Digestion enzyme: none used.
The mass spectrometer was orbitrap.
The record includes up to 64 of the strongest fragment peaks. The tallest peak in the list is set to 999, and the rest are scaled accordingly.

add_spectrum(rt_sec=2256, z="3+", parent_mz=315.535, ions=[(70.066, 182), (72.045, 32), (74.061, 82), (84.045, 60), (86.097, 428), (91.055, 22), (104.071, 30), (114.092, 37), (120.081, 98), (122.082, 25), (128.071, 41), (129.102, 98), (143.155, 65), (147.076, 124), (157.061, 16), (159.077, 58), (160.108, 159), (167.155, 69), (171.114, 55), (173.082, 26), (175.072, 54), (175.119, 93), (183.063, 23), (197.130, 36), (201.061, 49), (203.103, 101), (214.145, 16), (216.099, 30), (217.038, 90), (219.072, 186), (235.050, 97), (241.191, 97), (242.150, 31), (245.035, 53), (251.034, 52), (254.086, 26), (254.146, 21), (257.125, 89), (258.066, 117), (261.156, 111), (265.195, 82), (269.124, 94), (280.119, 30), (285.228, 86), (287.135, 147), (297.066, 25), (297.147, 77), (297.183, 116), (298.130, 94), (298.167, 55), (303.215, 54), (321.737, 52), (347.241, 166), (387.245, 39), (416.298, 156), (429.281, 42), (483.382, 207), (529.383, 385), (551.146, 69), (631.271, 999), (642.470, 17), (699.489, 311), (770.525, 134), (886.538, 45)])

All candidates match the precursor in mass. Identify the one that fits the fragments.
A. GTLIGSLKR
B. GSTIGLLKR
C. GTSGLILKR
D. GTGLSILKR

C
Matched ions (b and y): 4 for A, 6 for B, 9 for C and 7 for D.

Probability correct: 99%
Interpreted peaks:
y1	175.119
y2	303.215
y3	416.298
y4	529.383
y4^2	265.195
y5	642.470
y5^2	321.737
y6	699.489
b2	159.077
imm(T)	74.061
imm(L/I)	86.097